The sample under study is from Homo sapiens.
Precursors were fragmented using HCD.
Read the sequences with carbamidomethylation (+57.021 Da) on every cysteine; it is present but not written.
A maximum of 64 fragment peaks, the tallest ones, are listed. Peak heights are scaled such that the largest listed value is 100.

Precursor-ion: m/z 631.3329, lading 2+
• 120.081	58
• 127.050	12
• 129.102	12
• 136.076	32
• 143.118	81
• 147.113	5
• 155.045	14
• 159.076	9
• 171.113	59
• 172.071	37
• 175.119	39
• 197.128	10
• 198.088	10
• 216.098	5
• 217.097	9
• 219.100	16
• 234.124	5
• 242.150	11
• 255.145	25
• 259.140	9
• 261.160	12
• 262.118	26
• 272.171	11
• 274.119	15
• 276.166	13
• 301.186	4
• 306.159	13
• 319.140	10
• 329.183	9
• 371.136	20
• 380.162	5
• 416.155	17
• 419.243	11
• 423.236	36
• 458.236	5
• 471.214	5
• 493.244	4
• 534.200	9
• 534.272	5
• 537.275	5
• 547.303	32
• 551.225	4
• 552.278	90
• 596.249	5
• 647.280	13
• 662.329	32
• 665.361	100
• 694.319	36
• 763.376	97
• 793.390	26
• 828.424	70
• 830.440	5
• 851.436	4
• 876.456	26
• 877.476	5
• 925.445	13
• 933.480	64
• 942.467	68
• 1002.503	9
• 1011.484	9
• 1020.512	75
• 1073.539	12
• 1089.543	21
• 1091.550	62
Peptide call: GIASGLTDQLMR
Confidence: 0.99
Lower-ranked matches: none in contention
PTMs: none | Bond coverage: 10 of 11 | From protein: Nucleolysin TIAR (TIAL1, Q01085) | Location: 211-222 | Species: Homo sapiens | Neutral mass: 1260.651 Da | Order not shown by the fragments: G1-I2
Matched peaks: a2 at 143.118, int. AS at 159.076, b2 at 171.113, y1 at 175.119, int. ASG-H2O at 198.088, int. ASG at 216.098, b3 at 242.150, a4 at 301.186, y2 at 306.159, b4 at 329.183, y3 at 419.243, y8-H2O^2 at 458.236, y10-H2O^2 at 537.275, y4 at 547.303, y5 at 662.329, y6 at 763.376, y7 at 876.456, y8 at 933.480, y9-H2O at 1002.503, y9 at 1020.512, y10-H2O at 1073.539, y10 at 1091.550